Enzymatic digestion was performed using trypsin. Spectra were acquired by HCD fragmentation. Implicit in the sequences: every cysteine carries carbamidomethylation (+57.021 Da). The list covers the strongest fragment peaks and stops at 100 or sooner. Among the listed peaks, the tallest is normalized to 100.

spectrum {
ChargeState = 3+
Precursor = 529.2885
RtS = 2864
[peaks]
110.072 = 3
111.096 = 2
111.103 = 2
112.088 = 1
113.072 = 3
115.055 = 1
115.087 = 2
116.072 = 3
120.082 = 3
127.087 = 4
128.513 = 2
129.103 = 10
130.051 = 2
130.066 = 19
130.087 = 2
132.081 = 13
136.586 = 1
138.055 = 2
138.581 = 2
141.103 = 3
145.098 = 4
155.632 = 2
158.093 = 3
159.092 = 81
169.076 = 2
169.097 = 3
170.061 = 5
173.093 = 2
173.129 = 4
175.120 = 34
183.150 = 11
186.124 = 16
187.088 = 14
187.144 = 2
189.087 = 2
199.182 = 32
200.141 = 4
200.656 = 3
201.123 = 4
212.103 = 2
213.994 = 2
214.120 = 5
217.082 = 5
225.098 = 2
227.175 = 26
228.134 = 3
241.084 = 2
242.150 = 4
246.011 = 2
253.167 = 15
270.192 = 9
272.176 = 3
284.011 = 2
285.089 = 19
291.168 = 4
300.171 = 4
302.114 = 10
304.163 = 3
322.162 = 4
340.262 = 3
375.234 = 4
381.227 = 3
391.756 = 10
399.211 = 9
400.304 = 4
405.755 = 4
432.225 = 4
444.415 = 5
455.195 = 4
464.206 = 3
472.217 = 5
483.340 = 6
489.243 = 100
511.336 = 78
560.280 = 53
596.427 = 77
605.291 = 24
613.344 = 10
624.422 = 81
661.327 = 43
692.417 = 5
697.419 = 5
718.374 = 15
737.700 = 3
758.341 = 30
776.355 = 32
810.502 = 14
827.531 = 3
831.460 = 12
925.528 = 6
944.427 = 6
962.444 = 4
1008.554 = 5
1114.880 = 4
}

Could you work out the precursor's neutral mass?
1584.844 Da, from (m/z − 1.00728) × 3.

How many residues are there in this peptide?
A total of 13 residues.

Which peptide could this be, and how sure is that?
{"IRLQIWDTAGQER": "99%"}

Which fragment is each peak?
Imm-R-NH3	112.09
b2-NH3 2+	127.09
internal-TA-CO	145.10
y1-NH3	158.09
Imm-W	159.09
internal-TA	173.09
y1	175.12
internal-DT-CO	189.09
internal-DT	217.08
internal-LQ	242.15
b2-NH3	253.17
b2	270.19
internal-IW-CO	272.18
internal-IW	300.17
internal-WD	302.11
y2	304.16
y6-H2O 2+	322.16
b6 2+	405.76
y3	432.23
y4-NH3	472.22
a4	483.34
y4	489.24
b4	511.34
y5	560.28
a5	596.43
b5	624.42
y6	661.33
y7-H2O	758.34
y7	776.36
b6	810.50
b7	925.53
y8-H2O	944.43
y8	962.44

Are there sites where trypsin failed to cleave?
The count is 1, after R2.

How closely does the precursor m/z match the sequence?
Theory gives m/z 529.2864; the error is then +4.1 ppm.

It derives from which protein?
Ras-related protein Rab-12 (RAB12, Q6IQ22), residues 91 to 103.